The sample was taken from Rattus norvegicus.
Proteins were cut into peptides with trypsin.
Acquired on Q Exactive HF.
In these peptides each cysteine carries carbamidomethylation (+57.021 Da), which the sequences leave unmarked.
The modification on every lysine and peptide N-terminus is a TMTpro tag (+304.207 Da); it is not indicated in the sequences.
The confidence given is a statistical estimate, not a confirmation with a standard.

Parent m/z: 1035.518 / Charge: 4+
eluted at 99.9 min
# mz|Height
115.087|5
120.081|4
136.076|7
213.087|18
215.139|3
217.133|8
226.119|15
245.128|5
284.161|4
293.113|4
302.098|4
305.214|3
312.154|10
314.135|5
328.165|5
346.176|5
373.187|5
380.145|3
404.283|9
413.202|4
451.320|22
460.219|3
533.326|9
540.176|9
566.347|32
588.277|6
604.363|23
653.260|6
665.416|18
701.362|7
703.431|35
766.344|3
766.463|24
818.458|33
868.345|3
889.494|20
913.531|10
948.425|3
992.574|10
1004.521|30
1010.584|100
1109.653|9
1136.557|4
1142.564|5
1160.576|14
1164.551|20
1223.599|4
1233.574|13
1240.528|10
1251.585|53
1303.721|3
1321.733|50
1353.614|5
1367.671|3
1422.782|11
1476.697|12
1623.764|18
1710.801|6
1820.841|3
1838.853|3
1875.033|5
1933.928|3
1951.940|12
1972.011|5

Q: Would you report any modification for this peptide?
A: None to report.

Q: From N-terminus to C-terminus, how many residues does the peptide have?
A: Residue count: 31.

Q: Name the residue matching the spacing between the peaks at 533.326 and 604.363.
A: Difference 71.037, in line with alanine (A) (residue mass 71.037).

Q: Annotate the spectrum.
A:
  451.320 y1 +K
  566.347 y2 +D
  665.416 y3 +V
  766.463 y4 +T
  913.531 y5 +F
  1010.584 y6 +P
  1109.653 y7 +V
  1321.733 y9 +PD
  1422.782 y10 +T
  404.283 b1 +V
  533.326 b2 +E
  604.363 b3 +A
  703.431 b4 +V
  818.458 b5 +D
  889.494 b6 +A
  1004.521 b7 +D
  1164.551 b8 +C
  1251.585 b9 +S
  1476.697 b11 +PQ
  1623.764 b12 +F
  1710.801 b13 +S
  1838.853 b14 +Q
  1951.940 b15 +I
  992.574 y6-H2O
  1303.721 y9-H2O
  1233.574 b9-H2O
  1820.841 b14-H2O
  1933.928 b15-H2O
  1136.557 a8
  213.087 PD internal
  215.139 LT internal
  217.133 PF-CO internal
  226.119 PQ internal
  245.128 PF internal
  293.113 YE internal
  302.098 DAD internal
  312.154 PDV internal
  314.135 TPD internal
  328.165 PFT-H2O internal
  346.176 PFT internal
  373.187 PQF internal
  380.145 SYE internal
  413.202 TPDV internal
  460.219 SPQF internal
  540.176 CSYE internal
  588.277 PQFSQ internal
  701.362 PQFSQI internal
  120.081 imm F
  136.076 imm Y
  305.214 intact tag

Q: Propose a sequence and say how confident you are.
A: VEAVDADCSPQFSQICSYEILTPDVPFTVDK (near certain)

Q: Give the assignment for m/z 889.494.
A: At m/z 889.494: b6, corresponding to the first 6 residues (VEAVDA), charge 1+.

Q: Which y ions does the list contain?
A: y1, y2, y3, y4, y5, y6, y7, y9 and y10.

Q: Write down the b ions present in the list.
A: b1, b2, b3, b4, b5, b6, b7, b8, b9, b11, b12, b13, b14 and b15.

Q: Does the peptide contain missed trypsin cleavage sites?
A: Zero.